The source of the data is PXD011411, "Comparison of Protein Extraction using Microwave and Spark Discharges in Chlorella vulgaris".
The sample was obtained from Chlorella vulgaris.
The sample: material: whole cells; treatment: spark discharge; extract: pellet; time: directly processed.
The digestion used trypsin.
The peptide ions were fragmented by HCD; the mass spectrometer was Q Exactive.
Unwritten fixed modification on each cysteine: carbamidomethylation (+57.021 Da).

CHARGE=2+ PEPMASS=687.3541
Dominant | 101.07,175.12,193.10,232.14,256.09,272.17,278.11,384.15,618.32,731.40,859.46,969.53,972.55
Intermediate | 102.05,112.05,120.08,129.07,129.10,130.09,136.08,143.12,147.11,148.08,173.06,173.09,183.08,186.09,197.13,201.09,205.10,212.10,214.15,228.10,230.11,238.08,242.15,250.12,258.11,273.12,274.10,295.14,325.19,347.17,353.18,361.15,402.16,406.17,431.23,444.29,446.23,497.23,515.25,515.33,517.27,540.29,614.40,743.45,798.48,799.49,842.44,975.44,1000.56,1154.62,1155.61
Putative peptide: DGTQLQLTAVDGR [near certain, 99%]
Explained intensity: 43%
Bonds covered: 11 of 12
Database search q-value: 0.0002
Observed mass: 1372.694 Da
Matched peaks:
| m/z | ion |
|---|---|
| 101.07 | imm. Q |
| 173.06 | b(2)+ |
| 175.12 | y(1)+ |
| 232.14 | y(2)+ |
| 256.09 | b(3)-H2O+ |
| 274.10 | b(3)+ |
| 347.17 | y(3)+ |
| 384.15 | b(4)-H2O+ |
| 402.16 | b(4)+ |
| 446.23 | y(4)+ |
| 497.23 | b(5)-H2O+ |
| 515.25 | b(5)+ |
| 517.27 | y(5)+ |
| 618.32 | y(6)+ |
| 731.40 | y(7)+ |
| 842.44 | y(8)-NH3+ |
| 859.46 | y(8)+ |
| 972.55 | y(9)+ |